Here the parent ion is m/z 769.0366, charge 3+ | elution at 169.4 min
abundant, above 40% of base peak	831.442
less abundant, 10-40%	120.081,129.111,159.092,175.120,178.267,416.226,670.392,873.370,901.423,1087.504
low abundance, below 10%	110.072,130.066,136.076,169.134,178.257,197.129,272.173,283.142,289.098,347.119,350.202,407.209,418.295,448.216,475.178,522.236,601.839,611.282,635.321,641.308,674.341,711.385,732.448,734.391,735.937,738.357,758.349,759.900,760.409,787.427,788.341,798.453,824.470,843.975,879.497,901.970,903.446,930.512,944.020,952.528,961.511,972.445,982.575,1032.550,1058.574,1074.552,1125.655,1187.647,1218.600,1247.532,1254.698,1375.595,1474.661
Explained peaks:
- y1 +R, 175.12
- y3 +MT, 407.21
- y4 +D, 522.24
- y5 +L, 635.32
- y6 +V, 734.39
- y7 +P, 831.44
- y7++, 416.23
- y8 +V, 930.51
- y9 +Q, 1058.57
- y10 +C(cam), 1218.60
- b7, 788.34
- b8 +I, 901.42
- b9 +W, 1087.50
- b10 +C(cam), 1247.53
- b11 +Q, 1375.60
- b12 +V, 1474.66
- int VP-CO, 169.13
- int VP, 197.13
- int C(cam)Q, 289.10
- int WC(cam), 347.12
- int WC(cam)Q, 475.18
- imm H, 110.07
- imm F, 120.08
- imm Y, 136.08
- imm W, 159.09
Candidate peptides:
#1 YPHDFGAIWC(cam)QVPVLDMTR (near certain)
PTMs: carbamidomethylation on C10; Elemental formula: C105H153N27O28S2; Precursor error: +2.6 ppm; Explained intensity: 55%; Bonds covered: 11 of 18; Source protein: Peptidase protein (RHE_CH01459, Q2KA74); Position in protein: 550-568; Precursor neutral mass: 2304.088 Da; Order taken from the database: Y1-A7, M17-T18

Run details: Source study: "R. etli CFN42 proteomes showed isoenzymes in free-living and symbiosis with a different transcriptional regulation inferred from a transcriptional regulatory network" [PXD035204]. The sample originates from Rhizobium etli CFN 42. Digestion was done with trypsin. Instrument used: LTQ. Fragmentation used: HCD.